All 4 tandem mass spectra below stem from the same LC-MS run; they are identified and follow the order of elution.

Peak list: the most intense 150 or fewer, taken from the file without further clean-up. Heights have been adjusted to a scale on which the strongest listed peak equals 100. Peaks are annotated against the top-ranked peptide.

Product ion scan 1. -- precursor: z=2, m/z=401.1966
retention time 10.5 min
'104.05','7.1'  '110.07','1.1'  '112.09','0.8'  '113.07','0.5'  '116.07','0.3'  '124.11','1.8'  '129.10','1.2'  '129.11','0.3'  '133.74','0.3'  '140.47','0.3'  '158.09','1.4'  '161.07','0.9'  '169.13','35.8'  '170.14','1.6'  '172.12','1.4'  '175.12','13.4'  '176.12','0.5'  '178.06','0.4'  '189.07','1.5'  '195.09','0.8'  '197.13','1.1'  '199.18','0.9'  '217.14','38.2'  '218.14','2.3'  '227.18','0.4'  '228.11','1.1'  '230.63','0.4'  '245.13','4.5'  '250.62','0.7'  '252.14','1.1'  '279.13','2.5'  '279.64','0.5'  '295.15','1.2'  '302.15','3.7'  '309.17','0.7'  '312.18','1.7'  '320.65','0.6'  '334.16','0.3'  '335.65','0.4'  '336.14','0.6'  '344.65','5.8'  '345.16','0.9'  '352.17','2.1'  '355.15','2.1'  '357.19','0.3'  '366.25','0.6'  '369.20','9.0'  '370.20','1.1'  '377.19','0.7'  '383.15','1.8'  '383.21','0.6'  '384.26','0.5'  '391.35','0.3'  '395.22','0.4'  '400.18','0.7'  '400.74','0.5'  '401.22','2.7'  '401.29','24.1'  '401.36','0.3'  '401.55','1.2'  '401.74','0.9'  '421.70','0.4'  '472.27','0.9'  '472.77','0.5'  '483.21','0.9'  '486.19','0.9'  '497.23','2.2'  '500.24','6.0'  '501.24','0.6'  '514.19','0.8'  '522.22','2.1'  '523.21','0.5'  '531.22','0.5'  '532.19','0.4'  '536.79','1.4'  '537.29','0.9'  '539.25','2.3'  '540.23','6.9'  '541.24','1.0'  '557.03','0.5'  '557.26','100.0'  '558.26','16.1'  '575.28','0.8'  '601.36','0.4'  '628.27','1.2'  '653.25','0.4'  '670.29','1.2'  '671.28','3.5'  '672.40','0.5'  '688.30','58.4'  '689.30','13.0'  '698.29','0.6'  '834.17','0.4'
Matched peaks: 175.12 is y1 +R, 312.18 is y2 +H, 369.20 is y3 +G, 500.24 is y4 +M, 250.62 is y4++, 557.26 is y5 +G, 279.13 is y5++, 688.30 is y6 +M, 344.65 is y6++, 245.13 is b2 +IM, 302.15 is b3 +G, 158.09 is y1-NH3, 295.15 is y2-NH3, 352.17 is y3-NH3, 483.21 is y4-NH3, 540.23 is y5-NH3, 671.28 is y6-NH3, 336.14 is y6-NH3++, 217.14 is a2, 161.07 is internal MG-CO, 189.07 is internal MG, 195.09 is internal GH, 383.15 is internal GMGH, 104.05 is immonium M, 110.07 is immonium H, 112.09 is immonium R-NH3, 129.11 is immonium R, 176.12 is y1 iso1, 218.14 is a2 iso1, 279.64 is y5++ iso1, 345.16 is y6++ iso1, 370.20 is y3 iso1, 501.24 is y4 iso1, 541.24 is y5-NH3 iso1, 558.26 is y5 iso1, 689.30 is y6 iso1
Ranked matches:
* IMGMGHR: 0.99
Protein match: Citrate synthase (Amuc_1572, B2ULK6); Residues: 260-266

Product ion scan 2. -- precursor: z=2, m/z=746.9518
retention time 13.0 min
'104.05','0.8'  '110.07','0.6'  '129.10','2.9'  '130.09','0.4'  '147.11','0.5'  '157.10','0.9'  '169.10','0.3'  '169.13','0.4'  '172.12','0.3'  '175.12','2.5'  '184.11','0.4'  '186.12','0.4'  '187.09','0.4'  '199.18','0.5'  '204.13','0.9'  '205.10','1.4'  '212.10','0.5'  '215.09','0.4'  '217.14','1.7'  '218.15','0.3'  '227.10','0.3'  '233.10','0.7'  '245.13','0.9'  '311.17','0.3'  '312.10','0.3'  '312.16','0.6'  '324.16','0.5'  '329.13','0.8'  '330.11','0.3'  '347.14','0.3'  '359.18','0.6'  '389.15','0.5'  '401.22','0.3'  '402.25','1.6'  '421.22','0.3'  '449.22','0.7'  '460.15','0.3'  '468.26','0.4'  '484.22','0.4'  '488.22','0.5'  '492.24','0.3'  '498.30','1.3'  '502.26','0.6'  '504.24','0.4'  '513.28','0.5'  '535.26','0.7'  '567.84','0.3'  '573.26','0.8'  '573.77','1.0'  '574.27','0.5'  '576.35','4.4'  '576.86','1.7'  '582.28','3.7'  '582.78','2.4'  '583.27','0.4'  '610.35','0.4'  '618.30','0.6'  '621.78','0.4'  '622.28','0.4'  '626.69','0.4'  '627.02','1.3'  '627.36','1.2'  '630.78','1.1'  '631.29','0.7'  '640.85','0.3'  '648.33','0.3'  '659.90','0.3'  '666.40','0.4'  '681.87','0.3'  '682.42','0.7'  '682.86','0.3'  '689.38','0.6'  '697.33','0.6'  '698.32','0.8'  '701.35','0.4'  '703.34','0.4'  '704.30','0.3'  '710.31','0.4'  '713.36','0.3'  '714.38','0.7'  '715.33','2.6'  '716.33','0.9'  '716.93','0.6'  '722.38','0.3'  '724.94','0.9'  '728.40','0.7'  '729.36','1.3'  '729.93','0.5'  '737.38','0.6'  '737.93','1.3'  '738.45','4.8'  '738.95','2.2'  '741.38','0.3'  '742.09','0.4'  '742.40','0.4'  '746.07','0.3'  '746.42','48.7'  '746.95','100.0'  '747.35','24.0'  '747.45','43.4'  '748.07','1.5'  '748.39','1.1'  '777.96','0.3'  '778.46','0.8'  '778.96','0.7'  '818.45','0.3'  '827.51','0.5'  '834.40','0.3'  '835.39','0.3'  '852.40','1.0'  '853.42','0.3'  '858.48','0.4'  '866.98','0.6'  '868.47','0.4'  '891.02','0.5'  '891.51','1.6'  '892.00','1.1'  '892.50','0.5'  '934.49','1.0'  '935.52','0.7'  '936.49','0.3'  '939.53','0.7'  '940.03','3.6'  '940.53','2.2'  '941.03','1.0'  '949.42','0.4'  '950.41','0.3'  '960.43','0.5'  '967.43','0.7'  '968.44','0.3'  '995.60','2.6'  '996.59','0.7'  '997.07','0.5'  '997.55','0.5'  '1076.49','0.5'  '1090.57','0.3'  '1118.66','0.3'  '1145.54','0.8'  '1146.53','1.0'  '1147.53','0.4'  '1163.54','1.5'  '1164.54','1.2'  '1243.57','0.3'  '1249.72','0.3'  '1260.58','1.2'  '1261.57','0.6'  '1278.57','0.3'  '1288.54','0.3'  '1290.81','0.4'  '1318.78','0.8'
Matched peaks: 175.12 is y1 +R, 827.51 is y7, 995.60 is y9 +PA, 576.35 is y10++ +R, 498.30 is b4, 666.40 is b6 +PA, 1118.66 is b10, 1318.78 is b12 +TV, 567.84 is y10-NH3++, 199.18 is a2, 746.95 is precursor++, 576.86 is y10++ iso1, 747.45 is precursor++ iso1
Ranked matches:
* IIDRPAPNKITVR: 0.98
Protein match: Alpha-1,3-galactosidase A (glaA, B2UL12); Residues: 378-390

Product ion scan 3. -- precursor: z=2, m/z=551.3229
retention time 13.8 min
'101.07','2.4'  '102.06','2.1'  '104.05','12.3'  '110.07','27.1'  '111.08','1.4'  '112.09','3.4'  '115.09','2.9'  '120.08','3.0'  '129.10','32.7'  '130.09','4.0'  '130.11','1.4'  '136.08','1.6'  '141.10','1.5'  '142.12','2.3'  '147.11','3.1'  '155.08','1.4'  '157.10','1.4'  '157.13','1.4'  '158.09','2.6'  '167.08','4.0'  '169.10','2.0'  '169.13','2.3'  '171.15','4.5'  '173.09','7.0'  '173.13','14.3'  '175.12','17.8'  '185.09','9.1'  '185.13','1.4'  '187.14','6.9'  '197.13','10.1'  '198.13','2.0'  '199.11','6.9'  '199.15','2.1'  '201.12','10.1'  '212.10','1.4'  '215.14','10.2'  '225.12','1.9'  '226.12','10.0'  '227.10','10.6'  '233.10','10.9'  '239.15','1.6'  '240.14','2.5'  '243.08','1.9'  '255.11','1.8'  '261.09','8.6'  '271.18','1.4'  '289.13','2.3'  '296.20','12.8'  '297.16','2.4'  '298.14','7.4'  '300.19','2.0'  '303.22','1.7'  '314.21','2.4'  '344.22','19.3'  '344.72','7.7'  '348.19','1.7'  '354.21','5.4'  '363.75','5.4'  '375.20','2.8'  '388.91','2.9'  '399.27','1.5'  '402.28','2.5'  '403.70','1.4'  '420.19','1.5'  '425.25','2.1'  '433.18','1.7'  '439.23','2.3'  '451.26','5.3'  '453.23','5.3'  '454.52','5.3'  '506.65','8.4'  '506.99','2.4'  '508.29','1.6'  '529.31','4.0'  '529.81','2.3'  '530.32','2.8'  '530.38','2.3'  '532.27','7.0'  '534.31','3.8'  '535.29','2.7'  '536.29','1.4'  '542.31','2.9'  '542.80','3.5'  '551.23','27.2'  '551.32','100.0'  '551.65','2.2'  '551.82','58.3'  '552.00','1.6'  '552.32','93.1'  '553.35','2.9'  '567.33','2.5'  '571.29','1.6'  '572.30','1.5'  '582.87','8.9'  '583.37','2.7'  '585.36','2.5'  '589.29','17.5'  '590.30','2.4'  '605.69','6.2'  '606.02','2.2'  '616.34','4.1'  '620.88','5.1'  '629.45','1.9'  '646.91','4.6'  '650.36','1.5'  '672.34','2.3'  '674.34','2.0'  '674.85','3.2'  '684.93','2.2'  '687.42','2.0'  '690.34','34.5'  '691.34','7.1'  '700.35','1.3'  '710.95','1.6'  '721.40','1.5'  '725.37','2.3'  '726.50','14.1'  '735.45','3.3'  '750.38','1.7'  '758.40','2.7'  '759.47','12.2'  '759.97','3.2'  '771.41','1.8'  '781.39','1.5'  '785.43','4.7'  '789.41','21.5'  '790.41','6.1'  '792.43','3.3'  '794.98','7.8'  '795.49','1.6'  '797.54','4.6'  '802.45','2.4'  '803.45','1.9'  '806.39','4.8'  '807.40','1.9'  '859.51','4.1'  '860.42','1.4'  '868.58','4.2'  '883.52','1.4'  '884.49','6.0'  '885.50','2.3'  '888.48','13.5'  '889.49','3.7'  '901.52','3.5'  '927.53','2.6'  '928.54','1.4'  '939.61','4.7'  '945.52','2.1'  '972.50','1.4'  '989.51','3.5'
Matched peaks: 175.12 is y1 +R, 687.42 is y6, 344.22 is y6++, 802.45 is y7 +D, 901.52 is y8 +V, 451.26 is y8++, 201.12 is b2 +TV, 300.19 is b3 +V, 927.53 is b9, 158.09 is y1-NH3, 785.43 is y7-NH3, 883.52 is y8-H2O, 884.49 is y8-NH3, 173.13 is a2, 542.31 is precursor-H2O++, 542.80 is precursor-NH3++, 551.32 is precursor++, 112.09 is immonium R-NH3, 344.72 is y6++ iso1, 551.82 is precursor++ iso1, 803.45 is y7 iso1, 885.50 is y8-NH3 iso1, 928.54 is b9 iso1
Ranked matches:
* TVVDSGLVRR: 0.90
Protein match: Helicase ATP-dependent domain protein (Amuc_1633, B2UM09); Residues: 300-309
Probably mixed in: EMMPEAPQKPQAAAPVKVKR, charge 4, m/z 552.30; its peaks: 261.09 is b2, 303.22 is y2, 402.28 is y3, 530.38 is y4, 629.45 is y5, 726.50 is y6, 797.54 is y7, 868.58 is y8, 939.61 is y9

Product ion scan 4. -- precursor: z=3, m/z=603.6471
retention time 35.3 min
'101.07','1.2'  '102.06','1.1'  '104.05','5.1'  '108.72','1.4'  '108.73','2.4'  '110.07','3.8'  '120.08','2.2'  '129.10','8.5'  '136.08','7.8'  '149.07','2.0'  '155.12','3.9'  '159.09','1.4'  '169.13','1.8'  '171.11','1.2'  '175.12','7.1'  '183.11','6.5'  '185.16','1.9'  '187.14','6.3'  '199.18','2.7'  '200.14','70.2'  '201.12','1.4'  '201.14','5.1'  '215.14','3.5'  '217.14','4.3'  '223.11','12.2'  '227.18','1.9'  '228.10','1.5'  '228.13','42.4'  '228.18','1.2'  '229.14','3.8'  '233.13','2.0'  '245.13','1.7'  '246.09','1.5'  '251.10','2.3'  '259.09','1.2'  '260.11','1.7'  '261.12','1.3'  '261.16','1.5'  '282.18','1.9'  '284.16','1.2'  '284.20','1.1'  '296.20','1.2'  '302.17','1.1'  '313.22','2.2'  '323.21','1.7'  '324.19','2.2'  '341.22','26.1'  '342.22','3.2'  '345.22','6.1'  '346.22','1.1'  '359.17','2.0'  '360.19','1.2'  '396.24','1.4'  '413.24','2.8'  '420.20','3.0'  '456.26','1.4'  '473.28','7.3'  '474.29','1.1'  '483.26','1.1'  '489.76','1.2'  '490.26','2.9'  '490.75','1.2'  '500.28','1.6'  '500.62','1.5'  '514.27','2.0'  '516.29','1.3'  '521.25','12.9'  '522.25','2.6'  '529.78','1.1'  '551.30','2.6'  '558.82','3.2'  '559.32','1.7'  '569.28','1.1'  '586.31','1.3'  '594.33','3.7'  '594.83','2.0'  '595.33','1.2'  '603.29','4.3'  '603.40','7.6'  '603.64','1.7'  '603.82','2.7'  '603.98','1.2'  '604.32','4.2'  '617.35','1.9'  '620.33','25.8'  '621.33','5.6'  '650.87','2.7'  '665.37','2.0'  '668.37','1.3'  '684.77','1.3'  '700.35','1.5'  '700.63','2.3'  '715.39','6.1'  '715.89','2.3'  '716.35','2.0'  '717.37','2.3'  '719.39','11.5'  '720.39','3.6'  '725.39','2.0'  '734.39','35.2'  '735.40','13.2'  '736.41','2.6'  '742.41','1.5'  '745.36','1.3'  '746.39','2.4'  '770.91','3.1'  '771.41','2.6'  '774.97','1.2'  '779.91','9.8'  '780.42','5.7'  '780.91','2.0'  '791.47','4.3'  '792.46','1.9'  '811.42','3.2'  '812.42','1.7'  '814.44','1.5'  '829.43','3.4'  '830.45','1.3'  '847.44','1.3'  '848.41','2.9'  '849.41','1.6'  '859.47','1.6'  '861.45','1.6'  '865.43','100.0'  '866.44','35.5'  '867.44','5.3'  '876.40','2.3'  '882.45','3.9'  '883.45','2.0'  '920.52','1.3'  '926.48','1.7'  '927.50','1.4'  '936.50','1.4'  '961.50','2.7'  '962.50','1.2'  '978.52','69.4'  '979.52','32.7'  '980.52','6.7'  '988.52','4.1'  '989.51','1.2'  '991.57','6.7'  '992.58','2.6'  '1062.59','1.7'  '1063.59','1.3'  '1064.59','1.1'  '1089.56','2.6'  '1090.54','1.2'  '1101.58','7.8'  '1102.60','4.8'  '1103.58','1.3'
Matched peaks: 175.12 is y1 +R, 617.35 is y4 +QKW, 746.39 is y5 +E, 859.47 is y6 +I, 988.52 is y7 +E, 558.82 is y8++ +K, 594.33 is y9++ +A, 650.87 is y10++ +L, 715.39 is y11++ +E, 779.91 is y12++ +E, 861.45 is y13++ +Y, 251.10 is b2 +SY, 770.91 is y12-H2O++, 716.35 is b12-NH3++, 223.11 is a2, 603.64 is precursor+++, 101.07 is immonium Q, 102.06 is immonium E, 136.08 is immonium Y, 159.09 is immonium W, 559.32 is y8++ iso1, 594.83 is y9++ iso1, 595.33 is y9++ iso2, 603.98 is precursor+++ iso1, 715.89 is y11++ iso1, 771.41 is y12-H2O++ iso1, 780.42 is y12++ iso1, 780.91 is y12++ iso2
Ranked matches:
* SYEELAKEIEQKWR: 0.90
Protein match: SLA1 homology domain-containing protein (Amuc_1423, B2UKX2); Residues: 378-391
Probably mixed in: NLIMNFQGLR, charge 2, m/z 603.33; its peaks: 228.13 is b2, 341.22 is b3, 345.22 is y3, 473.28 is y4, 586.31 is b5, 734.39 is y6, 865.43 is y7, 978.52 is y8

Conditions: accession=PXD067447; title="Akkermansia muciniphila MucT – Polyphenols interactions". Organism of origin: Akkermansia muciniphila ATCC BAA-835. Sample details: strain: MucT (ATCC BAA-835); material: cells; medium: basal medium; treatment: vehicle control; time: 21 h. Protease: trypsin. Run on Orbitrap Exploris 480, fragmented with HCD.